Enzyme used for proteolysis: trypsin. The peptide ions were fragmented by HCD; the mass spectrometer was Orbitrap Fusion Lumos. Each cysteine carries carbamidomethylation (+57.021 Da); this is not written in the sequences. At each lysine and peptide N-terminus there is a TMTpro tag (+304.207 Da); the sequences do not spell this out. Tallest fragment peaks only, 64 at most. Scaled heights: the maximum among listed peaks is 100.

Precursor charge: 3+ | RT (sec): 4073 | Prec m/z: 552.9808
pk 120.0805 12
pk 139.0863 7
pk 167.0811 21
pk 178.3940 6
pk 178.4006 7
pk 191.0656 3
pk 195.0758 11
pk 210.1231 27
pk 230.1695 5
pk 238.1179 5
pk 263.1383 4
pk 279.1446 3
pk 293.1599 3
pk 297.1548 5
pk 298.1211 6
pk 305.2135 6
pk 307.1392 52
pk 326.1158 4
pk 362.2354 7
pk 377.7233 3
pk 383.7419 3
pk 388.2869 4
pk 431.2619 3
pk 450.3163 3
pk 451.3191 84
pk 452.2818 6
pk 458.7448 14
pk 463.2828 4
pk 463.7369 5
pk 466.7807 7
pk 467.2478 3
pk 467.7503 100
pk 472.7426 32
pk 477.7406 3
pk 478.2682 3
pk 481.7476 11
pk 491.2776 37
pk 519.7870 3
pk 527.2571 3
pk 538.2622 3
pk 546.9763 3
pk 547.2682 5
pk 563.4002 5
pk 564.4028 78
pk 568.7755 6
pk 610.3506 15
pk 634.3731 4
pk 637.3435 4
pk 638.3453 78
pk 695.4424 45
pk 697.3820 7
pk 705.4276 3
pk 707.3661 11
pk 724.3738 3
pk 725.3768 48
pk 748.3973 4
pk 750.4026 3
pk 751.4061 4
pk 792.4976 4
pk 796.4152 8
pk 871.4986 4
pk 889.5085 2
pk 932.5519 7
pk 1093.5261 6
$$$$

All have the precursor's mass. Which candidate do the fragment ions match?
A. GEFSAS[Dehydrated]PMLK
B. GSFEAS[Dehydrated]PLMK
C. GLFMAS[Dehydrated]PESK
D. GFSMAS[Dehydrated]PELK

GEFSAS[Dehydrated]PMLK, candidate A.

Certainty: fairly confident, 90%
Annotated peaks: imm. F 120.0805; S[Dehydrated]P-CO internal 139.0863; S[Dehydrated]P internal 167.0811; AS[Dehydrated]P internal 238.1179; S[Dehydrated]PM internal 298.1211; tag ion 305.2135; b1+ 362.2354; y5++ 431.2619; y1+ 451.3191; a2+ 463.2828; y6++ 466.7807; b2+ 491.2776; p-H2O+++ 546.9763; y2+ 564.4028; a3+ 610.3506; b3+ 638.3453; y3+ 695.4424; a4+ 697.3820; b4-H2O+ 707.3661; b4+ 725.3768; y4+ 792.4976; b5+ 796.4152; y6+ 932.5519; b8+ 1093.5261